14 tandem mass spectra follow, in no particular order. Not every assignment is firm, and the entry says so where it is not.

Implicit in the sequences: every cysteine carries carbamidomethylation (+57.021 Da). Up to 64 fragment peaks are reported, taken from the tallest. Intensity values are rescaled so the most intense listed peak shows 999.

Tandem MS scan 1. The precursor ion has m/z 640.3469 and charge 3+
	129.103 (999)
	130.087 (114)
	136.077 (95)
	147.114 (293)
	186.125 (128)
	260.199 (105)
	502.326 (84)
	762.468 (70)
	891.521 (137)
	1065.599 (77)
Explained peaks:
y1-H2O	129.103
y1-NH3	130.087
y1	147.114
b2	186.125
y2	260.199
y4	502.326
y7	891.521
Leading candidate: GKEQEEAKQEFIEILK
Confidence: fairly high, 90%
Competing matches: none
Molecular formula: C85H139N21O29
Share of listed intensity explained: 89%
Neutral mass: 1918.019 Da
Residues the ladder does not order: G1-K2, E3-Q9, E10-I12, E13-I14

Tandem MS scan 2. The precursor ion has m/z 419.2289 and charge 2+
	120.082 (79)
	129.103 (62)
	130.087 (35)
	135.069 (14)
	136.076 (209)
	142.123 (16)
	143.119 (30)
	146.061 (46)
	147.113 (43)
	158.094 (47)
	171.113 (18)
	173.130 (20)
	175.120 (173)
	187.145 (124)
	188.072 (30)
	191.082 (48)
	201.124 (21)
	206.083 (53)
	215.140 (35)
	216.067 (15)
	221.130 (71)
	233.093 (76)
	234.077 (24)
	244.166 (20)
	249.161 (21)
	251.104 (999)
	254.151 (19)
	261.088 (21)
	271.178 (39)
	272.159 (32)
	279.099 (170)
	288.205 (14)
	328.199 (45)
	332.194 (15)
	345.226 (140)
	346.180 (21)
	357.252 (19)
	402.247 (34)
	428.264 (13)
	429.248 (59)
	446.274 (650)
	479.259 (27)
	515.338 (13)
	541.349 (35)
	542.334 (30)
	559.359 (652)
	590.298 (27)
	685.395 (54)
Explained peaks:
Y immonium	136.076
internal GL-CO	143.119
y1-NH3	158.094
internal GL	171.113
y1	175.120
internal IT-CO	187.145
internal IT	215.140
a2	251.104
b2-H2O	261.088
y2-NH3	271.178
b2	279.099
y2	288.205
y3-NH3	328.199
y3	345.226
y4-H2O	428.264
y4-NH3	429.248
y4	446.274
y5-H2O	541.349
y5-NH3	542.334
y5	559.359
Leading candidate: DYITGLR
Confidence: high, 99%
Competing matches: none
Molecular formula: C37H60N10O12
Share of listed intensity explained: 79%
Neutral mass: 836.443 Da
Residues the ladder does not order: D1-Y2

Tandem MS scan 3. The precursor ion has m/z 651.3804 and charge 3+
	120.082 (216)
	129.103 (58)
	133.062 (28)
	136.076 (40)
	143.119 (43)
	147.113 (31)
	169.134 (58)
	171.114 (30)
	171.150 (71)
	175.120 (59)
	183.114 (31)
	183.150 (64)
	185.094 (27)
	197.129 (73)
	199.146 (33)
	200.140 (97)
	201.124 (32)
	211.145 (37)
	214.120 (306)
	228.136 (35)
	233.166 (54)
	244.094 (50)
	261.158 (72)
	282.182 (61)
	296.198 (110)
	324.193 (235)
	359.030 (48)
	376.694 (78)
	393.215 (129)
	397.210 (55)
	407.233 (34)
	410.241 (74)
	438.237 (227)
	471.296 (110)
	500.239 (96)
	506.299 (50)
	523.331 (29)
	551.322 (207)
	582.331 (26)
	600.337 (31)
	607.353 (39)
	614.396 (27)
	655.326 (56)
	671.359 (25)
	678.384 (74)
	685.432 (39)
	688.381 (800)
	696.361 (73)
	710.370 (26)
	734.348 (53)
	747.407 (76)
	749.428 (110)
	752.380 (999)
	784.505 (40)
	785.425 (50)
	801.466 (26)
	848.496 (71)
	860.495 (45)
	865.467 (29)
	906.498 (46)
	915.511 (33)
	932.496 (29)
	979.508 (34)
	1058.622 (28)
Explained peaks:
y1-H2O	129.103
y1	147.113
a2	171.150
b2	199.146
b3	296.198
y3	407.233
y5	607.353
y6	678.384
y7-CH4SO	685.432
y7	749.428
y8	848.496
y10	1058.622
Leading candidate: VVPVPSSIDPIVAASIM(+15.99)LK
Confidence: fairly high, 90%
Competing matches: none
Molecular formula: C89H154N20O26S
Share of listed intensity explained: 12%
Neutral mass: 1951.119 Da
Residues the ladder does not order: V4-D9, P10-I11, S15-I16, M17-L18

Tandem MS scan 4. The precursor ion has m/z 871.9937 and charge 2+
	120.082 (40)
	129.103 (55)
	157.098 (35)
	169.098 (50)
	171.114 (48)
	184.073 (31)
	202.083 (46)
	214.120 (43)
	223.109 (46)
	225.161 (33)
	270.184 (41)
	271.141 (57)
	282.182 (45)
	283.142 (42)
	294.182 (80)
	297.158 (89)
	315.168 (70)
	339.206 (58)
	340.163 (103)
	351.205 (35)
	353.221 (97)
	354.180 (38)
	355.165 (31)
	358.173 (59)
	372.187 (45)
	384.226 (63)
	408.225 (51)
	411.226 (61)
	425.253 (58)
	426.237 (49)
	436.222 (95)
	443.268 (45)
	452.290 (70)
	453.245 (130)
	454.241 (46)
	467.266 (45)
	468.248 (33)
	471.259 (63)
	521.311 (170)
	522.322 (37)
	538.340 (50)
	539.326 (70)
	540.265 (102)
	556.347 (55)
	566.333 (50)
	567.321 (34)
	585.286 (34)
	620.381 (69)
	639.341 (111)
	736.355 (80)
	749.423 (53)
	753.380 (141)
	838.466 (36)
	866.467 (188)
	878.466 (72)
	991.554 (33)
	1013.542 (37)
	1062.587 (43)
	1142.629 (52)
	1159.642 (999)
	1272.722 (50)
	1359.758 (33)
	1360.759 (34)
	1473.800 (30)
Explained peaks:
F immonium	120.082
y1-H2O	129.103
internal GV	157.098
internal PA	169.098
b2	171.114
internal NS-H2O	184.073
internal NS	202.083
internal VN	214.120
b3	270.184
internal GVN	271.141
internal IPA	282.182
y2	294.182
internal NSI-H2O	297.158
internal NSI	315.168
internal GVNS	358.173
b4	384.226
internal PAIE	411.226
b5-H2O	453.245
b5	471.259
y4	521.311
internal PAIEE	540.265
b6-H2O	566.333
b6-NH3	567.321
y5	620.381
internal PAIEEV	639.341
y6	749.423
y7	878.466
y8	991.554
y9	1062.587
y10	1159.642
y11	1272.722
y12	1359.758
y12 iso1	1360.759
y13	1473.800
Leading candidate: IGVNSIPAIEEVNIFK
Confidence: high, 99%
Competing matches: none
Molecular formula: C80H131N19O24
Share of listed intensity explained: 62%
Neutral mass: 1741.973 Da
Residues the ladder does not order: I1-G2, N13-I14, F15-K16

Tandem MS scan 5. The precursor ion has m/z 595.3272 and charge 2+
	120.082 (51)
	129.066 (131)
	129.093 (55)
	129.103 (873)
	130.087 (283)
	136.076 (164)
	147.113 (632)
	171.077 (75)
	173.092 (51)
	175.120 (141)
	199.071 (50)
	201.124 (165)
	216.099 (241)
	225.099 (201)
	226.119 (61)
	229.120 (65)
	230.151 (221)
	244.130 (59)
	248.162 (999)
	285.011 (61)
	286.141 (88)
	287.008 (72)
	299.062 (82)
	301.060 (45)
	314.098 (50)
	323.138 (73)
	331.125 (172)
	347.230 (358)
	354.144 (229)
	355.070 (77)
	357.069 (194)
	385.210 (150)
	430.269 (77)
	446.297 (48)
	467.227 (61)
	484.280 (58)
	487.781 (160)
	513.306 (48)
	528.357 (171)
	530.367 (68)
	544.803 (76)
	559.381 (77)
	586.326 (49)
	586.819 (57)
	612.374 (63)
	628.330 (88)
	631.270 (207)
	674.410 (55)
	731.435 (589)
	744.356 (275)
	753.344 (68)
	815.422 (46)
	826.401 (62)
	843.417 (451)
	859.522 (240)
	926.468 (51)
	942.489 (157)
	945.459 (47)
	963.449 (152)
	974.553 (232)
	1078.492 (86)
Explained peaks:
y1-H2O	129.103
y1-NH3	130.087
y1	147.113
b2-NH3	199.071
internal VT	201.124
b2	216.099
internal DL	229.120
y2-H2O	230.151
internal DK	244.130
y2	248.162
internal GDL	286.141
b3-NH3	314.098
b3	331.125
y3	347.230
internal GDLV	385.210
y8++	430.269
y4	446.297
y9++	487.781
y10++	544.803
y5	559.381
parent-H2O++	586.326
parent-NH3++	586.819
b6	631.270
y6	674.410
y7	731.435
b7	744.356
b8-NH3	826.401
b8	843.417
y8	859.522
b9	942.489
y9	974.553
Leading candidate: TNDKGDLVVTK
Confidence: high, 99%
Competing matches: none
Molecular formula: C50H88N14O19
Share of listed intensity explained: 72%
Neutral mass: 1188.640 Da
Residues the ladder does not order: none

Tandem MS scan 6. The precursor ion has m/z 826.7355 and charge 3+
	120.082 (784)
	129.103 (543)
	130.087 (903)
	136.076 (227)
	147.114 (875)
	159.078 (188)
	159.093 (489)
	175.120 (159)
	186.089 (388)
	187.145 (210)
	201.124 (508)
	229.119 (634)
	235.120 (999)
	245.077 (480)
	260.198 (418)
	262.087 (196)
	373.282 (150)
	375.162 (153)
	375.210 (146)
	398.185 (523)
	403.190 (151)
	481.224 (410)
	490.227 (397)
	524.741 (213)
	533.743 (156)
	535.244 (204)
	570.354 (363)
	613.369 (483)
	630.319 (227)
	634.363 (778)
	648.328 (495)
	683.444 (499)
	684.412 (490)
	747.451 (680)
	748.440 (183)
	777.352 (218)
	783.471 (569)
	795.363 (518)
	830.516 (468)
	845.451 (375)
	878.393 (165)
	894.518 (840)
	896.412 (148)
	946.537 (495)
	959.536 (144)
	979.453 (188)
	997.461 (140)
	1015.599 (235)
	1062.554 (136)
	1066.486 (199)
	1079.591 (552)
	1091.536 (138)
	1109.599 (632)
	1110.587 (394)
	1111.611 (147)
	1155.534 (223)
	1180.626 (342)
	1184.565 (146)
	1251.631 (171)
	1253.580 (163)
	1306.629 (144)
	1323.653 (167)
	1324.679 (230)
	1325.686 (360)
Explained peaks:
F immonium	120.082
y1-H2O	129.103
y1-NH3	130.087
y1	147.114
internal SA	159.078
W immonium	159.093
internal GQ	186.089
y3++	187.145
b2	235.120
internal DE	245.077
y2	260.198
internal NM(+15.99)	262.087
y3	373.282
b6++	398.185
b3-H2O	403.190
b8-H2O++	490.227
b9-H2O++	533.743
b4	535.244
b5-H2O	630.319
y5	634.363
b5	648.328
y6-CH4SO	683.444
y6	747.451
b6-H2O	777.352
b6	795.363
y7-CH4SO	830.516
b7-H2O	878.393
y7	894.518
b7	896.412
b8-H2O	979.453
b8	997.461
y9-CH4SO	1015.599
b9-H2O	1066.486
y9	1079.591
b10-CH4SO	1091.536
b10	1155.534
y11-NH3	1306.629
Leading candidate: HPWNIM(+15.99)TTSADEGQFLNM(+15.99)LIK
Confidence: high, 99%
Competing matches: none
Molecular formula: C109H168N28O34S2
Share of listed intensity explained: 64%
From protein: Caffeoyl-CoA O-methyltransferase 1 (CCOAOMT1, O49499)
Neutral mass: 2477.185 Da
Residues the ladder does not order: H1-P2, W3-N4, S9-A10, D11-E12, G13-Q14, N17-M18

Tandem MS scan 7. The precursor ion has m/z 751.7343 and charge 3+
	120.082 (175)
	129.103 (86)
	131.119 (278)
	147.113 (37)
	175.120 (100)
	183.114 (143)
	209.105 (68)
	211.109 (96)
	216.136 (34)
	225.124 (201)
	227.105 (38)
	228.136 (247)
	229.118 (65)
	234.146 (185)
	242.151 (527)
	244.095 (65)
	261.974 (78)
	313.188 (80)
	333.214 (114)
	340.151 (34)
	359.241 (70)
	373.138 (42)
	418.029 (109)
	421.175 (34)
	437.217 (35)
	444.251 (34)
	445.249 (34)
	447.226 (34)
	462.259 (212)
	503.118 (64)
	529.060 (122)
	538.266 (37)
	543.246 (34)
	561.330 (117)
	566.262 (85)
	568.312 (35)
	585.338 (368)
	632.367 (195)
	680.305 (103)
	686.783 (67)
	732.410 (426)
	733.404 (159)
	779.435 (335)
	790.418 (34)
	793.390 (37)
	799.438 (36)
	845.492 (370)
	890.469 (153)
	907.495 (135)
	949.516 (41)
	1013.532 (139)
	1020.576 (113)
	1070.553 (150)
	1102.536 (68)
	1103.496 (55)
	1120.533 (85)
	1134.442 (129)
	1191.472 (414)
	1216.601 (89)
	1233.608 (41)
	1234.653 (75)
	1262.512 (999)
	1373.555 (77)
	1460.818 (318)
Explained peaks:
F immonium	120.082
y1-H2O	129.103
y1	147.113
b2-NH3	211.109
y2-H2O	216.136
b2	228.136
y2	234.146
y3	333.214
b3-NH3	340.151
internal NEE	373.138
b8-NH3++	437.217
y4-H2O	444.251
y8-H2O++	445.249
internal FAVE	447.226
y4	462.259
y5	561.330
y6	632.367
y7	779.435
b7	793.390
y14++	799.438
y8-NH3	890.469
y8	907.495
y18++	1013.532
y9	1020.576
y19++	1070.553
b10-H2O	1102.536
b10-NH3	1103.496
b10	1120.533
b11-NH3	1216.601
b11	1233.608
y13	1460.818
Leading candidate: INEEVAHPETLLQFAVEVSK
Confidence: high, 99%
Competing matches: none
Molecular formula: C101H161N25O33
Share of listed intensity explained: 39%
Neutral mass: 2252.181 Da
Residues the ladder does not order: E3-A6, P8-T10

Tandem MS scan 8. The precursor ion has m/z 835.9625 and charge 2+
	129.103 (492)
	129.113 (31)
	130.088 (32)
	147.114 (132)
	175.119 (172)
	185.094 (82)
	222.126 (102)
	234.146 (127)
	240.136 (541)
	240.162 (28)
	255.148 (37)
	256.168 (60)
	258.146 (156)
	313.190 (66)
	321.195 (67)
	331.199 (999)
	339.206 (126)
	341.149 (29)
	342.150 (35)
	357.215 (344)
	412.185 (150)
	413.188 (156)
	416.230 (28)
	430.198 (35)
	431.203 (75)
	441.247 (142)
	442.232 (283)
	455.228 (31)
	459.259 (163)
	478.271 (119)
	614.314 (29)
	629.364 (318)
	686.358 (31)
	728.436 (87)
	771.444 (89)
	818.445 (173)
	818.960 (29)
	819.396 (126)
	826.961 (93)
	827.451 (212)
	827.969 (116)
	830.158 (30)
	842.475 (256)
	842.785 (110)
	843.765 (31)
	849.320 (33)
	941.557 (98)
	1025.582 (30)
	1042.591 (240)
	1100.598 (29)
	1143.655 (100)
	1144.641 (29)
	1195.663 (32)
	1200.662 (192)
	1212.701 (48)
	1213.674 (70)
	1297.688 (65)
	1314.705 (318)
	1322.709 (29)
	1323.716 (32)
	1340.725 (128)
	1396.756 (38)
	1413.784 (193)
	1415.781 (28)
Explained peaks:
y1-H2O	129.103
y1-NH3	130.088
y1	147.114
internal PS	185.094
y2	234.146
b2-H2O	240.136
b2	258.146
y3-H2O	313.190
y3	331.199
b3-H2O	339.206
b3	357.215
y4-H2O	441.247
y4-NH3	442.232
y4	459.259
y6	629.364
y7	728.436
y15++	771.444
parent-H2O++	826.961
parent-NH3++	827.451
y8	842.475
y9	941.557
y10-NH3	1025.582
y10	1042.591
y11	1143.655
y12	1200.662
y13-NH3	1297.688
y13	1314.705
b13-H2O	1322.709
b13-H2O iso1	1323.716
b13	1340.725
y14-NH3	1396.756
y14	1413.784
Leading candidate: EKVNGTTVNVGIQPSK
Confidence: high, 99%
Competing matches: none
Molecular formula: C71H123N21O25
Share of listed intensity explained: 75%
From protein: Large ribosomal subunit protein uL24z (RPL26A, P51414)
Neutral mass: 1669.910 Da
Residues the ladder does not order: G11-I12

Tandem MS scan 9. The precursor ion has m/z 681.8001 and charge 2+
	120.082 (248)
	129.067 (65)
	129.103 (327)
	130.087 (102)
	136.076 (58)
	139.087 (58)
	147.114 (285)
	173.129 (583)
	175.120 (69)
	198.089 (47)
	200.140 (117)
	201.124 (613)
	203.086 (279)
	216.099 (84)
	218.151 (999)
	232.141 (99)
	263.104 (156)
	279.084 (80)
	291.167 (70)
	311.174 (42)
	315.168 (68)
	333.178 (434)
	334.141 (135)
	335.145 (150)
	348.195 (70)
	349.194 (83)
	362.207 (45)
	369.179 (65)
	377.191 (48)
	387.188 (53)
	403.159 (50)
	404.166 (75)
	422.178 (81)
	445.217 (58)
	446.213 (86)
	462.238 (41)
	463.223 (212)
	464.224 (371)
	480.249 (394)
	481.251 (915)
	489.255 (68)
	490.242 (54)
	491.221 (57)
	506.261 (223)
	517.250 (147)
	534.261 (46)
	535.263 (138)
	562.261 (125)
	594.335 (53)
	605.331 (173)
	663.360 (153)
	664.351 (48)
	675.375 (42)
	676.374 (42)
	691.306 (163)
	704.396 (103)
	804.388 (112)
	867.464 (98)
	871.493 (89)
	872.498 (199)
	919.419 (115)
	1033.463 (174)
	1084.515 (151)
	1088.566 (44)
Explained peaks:
y1-H2O	129.103
y1-NH3	130.087
Y immonium	136.076
y1	147.114
b2	279.084
y3	291.167
y4	362.207
y6	506.261
y7	605.331
y8	704.396
y9	867.464
y11	1084.515
Leading candidate: MM(+15.99)GCYVVGSAGSK
Confidence: low, 50%
Competing matches: M(+15.99)MGCYVVGSAGSK (low, 40%)
Too few site-determining ions to place the modification firmly.
Neutral mass: 1361.586 Da

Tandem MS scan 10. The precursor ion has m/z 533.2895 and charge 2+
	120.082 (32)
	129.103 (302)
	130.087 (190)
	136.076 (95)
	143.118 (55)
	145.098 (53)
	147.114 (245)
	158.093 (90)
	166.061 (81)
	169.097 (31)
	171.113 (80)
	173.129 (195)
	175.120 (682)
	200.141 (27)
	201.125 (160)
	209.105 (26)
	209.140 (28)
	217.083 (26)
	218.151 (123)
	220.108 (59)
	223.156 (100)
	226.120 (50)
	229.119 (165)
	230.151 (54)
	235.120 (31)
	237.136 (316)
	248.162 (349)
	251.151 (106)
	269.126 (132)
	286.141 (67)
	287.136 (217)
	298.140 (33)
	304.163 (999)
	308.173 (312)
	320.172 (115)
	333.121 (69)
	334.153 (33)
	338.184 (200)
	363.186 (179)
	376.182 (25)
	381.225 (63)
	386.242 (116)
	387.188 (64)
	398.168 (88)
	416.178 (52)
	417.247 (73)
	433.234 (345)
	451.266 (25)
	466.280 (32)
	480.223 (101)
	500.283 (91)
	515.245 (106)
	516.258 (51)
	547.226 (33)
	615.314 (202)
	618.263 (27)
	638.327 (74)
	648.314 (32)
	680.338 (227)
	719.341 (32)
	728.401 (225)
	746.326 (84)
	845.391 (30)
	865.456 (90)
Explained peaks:
y1-H2O	129.103
y1-NH3	130.087
y1	147.114
a2	173.129
y2-H2O	200.141
b2	201.125
y2	218.151
b3-H2O	320.172
b3	338.184
y4	386.242
internal DNPA	398.168
y8++	433.234
b4	451.266
internal HIDN	480.223
y5	500.283
y6	615.314
b6	680.338
y7	728.401
y8	865.456
Leading candidate: SLHIDNPAAK
Confidence: high, 99%
Competing matches: none
Molecular formula: C46H76N14O15
Share of listed intensity explained: 37%
From protein: T-complex protein 1 subunit beta (CCT2, Q940P8)
Neutral mass: 1064.564 Da
Residues the ladder does not order: S1-L2, P7-A8

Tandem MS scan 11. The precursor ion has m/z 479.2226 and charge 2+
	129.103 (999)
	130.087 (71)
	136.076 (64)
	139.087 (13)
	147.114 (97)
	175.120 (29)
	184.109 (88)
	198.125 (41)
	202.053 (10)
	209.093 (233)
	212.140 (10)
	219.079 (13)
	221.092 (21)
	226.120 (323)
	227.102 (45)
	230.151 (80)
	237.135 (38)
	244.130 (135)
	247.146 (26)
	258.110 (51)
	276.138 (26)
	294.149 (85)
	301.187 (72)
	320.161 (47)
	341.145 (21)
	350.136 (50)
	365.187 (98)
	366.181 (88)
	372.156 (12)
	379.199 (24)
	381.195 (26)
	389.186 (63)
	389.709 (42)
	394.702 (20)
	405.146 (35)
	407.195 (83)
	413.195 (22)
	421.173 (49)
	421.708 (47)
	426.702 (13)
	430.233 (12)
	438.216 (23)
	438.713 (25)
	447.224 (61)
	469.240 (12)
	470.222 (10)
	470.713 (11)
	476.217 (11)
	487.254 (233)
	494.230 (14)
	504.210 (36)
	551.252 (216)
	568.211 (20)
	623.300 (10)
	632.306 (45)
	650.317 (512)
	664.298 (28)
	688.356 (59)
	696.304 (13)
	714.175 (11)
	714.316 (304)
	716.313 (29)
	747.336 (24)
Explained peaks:
y1-H2O	129.103
y1-NH3	130.087
Y immonium	136.076
y1	147.114
b2-H2O	226.120
b2-NH3	227.102
y2-CH4SO	230.151
b2	244.130
internal GEA	258.110
y2-H2O	276.138
y2	294.149
y3-CH4SO	301.187
internal YGE	350.136
y3	365.187
a3	379.199
b3-H2O	389.186
y7-CH4SO++	389.709
internal GEAM(+15.99)	405.146
b3	407.195
y7-NH3++	413.195
internal YGEA	421.173
y7++	421.708
y4-CH4SO	430.233
parent-CH4SO++	447.224
parent-H2O++	470.222
parent-NH3++	470.713
y4-H2O	476.217
y5-CH4SO	487.254
y4	494.230
y5	551.252
y6-CH4SO	650.317
b6	664.298
y6-H2O	696.304
y6	714.316
b7-CH4SO	747.336
Leading candidate: DKYGEAM(+15.99)K
Confidence: high, 99%
Competing matches: none
Molecular formula: C40H64N10O15S
Share of listed intensity explained: 80%
Neutral mass: 956.431 Da
Residues the ladder does not order: none

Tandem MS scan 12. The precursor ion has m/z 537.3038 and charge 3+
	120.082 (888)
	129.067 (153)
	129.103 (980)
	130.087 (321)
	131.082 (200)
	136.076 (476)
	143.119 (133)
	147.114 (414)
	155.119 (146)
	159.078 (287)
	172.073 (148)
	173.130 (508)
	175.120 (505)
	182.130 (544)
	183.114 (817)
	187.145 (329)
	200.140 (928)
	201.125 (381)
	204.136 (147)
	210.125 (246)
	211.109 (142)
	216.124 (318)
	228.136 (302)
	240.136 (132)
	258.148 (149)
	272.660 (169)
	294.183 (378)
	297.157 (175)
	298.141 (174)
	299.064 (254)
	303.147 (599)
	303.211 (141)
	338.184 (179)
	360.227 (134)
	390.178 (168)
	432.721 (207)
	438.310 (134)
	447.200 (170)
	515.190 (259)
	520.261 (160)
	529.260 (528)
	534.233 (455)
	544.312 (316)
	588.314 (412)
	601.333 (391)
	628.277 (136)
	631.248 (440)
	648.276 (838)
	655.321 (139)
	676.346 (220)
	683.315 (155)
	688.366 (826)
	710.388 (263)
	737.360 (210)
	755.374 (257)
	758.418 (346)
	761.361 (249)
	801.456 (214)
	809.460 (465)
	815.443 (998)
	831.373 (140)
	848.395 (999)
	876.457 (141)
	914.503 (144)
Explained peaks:
y1-H2O	129.103
y1-NH3	130.087
y1	147.114
b2	172.073
y2	204.136
y6++	272.660
y4	360.227
y6	544.312
y7	601.333
y8	688.366
b7	710.388
y9	801.456
b8	809.460
Leading candidate: GNAEKPIVISGPSGVGK
Confidence: high, 99%
Competing matches: none
Molecular formula: C70H120N20O23
Share of listed intensity explained: 22%
Neutral mass: 1608.890 Da
Residues the ladder does not order: G1-N2, A3-I7, P12-S13, G14-V15

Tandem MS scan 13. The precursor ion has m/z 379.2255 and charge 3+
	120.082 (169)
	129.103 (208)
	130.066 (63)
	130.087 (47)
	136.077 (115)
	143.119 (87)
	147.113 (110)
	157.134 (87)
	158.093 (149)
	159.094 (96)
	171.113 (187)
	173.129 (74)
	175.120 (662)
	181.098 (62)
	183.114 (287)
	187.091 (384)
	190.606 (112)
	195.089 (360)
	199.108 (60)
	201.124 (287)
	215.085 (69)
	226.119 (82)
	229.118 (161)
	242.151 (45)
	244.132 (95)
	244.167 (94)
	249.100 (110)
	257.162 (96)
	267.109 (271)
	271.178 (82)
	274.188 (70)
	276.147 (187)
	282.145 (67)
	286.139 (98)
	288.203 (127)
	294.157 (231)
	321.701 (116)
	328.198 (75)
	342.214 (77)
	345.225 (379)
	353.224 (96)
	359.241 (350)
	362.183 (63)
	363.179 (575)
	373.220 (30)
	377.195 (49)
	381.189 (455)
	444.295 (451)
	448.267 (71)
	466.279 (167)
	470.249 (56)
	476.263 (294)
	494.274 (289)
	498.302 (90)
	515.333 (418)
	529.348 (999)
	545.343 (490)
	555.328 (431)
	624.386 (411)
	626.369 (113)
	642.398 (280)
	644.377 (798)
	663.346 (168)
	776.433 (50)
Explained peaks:
internal VA-CO	143.119
y1-NH3	158.093
internal VA	171.113
internal SI-CO	173.129
y1	175.120
internal PT-H2O	181.098
internal SI-H2O	183.114
b2	195.089
internal PT	199.108
internal SI	201.124
internal GVS-H2O	226.119
internal GVS	244.132
y2-NH3	257.162
y2	274.188
b3-H2O	276.147
b3	294.157
y6++	321.701
y3-NH3	328.198
y3	345.225
b4-H2O	363.179
parent-H2O+++	373.220
b4	381.189
y4	444.295
a5	466.279
b5-H2O	476.263
b5	494.274
y5	545.343
y6-H2O	624.386
y6	642.398
Leading candidate: HGVSIPTVAVR
Confidence: high, 99%
Competing matches: none
Molecular formula: C50H86N16O14
Share of listed intensity explained: 52%
Neutral mass: 1134.655 Da
Residues the ladder does not order: H1-G2

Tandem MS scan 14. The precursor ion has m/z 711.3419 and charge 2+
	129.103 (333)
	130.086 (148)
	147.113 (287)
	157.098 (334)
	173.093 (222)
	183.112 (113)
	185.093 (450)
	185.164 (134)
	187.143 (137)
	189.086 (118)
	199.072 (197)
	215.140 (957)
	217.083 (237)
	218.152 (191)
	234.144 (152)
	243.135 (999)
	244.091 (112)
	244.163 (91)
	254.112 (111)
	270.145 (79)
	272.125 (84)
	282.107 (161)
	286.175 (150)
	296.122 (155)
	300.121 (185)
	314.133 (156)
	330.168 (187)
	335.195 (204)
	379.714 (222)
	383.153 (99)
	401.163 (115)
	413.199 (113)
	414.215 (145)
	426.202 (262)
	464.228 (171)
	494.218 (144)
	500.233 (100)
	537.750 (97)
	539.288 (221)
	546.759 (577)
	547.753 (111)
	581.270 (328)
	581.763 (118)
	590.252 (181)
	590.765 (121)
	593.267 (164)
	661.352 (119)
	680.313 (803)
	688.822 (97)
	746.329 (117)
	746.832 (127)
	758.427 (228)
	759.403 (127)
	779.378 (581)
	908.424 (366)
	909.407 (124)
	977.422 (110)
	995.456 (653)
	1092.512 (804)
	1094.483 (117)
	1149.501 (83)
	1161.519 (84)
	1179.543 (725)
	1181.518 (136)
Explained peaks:
y1-H2O	129.103
y1-NH3	130.086
y1	147.113
internal SP-CO	157.098
internal SP	185.093
internal TS	189.086
internal ES-H2O	199.072
a2	215.140
internal ES	217.083
y2	234.144
b2	243.135
internal SPS	272.125
b3	330.168
y3	335.195
y10-H2O++	537.750
y10++	546.759
y11-H2O++	581.270
y11-NH3++	581.763
y6	680.313
y7	779.378
y8	908.424
y9	995.456
y10	1092.512
y11-H2O	1161.519
y11	1179.543
Leading candidate: LESPSEVSEETSK
Confidence: high, 99%
Competing matches: none
Molecular formula: C58H96N14O27
Share of listed intensity explained: 64%
Neutral mass: 1420.669 Da
Residues the ladder does not order: L1-E2, S8-E10

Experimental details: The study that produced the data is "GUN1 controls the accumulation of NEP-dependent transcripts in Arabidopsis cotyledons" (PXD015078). Sample species: Arabidopsis thaliana. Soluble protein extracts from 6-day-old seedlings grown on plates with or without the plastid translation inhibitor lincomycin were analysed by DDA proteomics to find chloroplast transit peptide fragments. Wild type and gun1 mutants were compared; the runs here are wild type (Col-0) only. The proteins underwent trypsin digestion. Instrument: Q Exactive.